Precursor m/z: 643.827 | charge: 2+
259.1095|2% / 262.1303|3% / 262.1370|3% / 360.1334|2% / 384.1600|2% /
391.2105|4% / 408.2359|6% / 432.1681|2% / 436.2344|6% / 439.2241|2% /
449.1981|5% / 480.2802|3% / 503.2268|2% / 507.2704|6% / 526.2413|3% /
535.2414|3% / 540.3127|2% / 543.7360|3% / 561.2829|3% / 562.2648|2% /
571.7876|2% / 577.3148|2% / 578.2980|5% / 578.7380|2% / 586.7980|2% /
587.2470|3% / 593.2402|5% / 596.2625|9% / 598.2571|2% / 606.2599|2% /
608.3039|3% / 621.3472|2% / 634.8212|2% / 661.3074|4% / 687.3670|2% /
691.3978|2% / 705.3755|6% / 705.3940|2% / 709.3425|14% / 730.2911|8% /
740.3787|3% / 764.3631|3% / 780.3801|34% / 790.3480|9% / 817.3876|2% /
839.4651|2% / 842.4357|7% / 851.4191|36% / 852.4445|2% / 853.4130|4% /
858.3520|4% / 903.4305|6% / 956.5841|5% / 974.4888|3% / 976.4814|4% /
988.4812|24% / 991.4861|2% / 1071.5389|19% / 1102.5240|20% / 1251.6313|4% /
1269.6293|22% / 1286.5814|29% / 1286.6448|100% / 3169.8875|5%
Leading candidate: ALNHAALFC(cam)NR
ID confidence: 99%
PTMs: carbamidomethylation on C9 | Calculated monoisotopic mass: 1285.6350 Da | Explained intensity: 57% | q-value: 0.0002 | Order not fixed by the main ion series: C9-R11
Peak assignments: 1286.64 is parent, 851.42 is y7, 780.38 is y6, 988.48 is y8, 1102.52 is y9, 709.34 is y5, 596.26 is y4, 408.24 is a4, 436.23 is b4, 507.27 is b5, 578.30 is b6, 449.20 is y3, 561.28 is b6-NH3, 608.30 is y10++, 691.40 is b7, 432.17 is y3-NH3, 634.82 is parent-H2O++

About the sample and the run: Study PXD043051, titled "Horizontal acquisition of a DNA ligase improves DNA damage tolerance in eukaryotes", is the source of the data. The sample was obtained from Adineta vaga. enzyme=trypsin. Spectrometer: timsTOF Pro.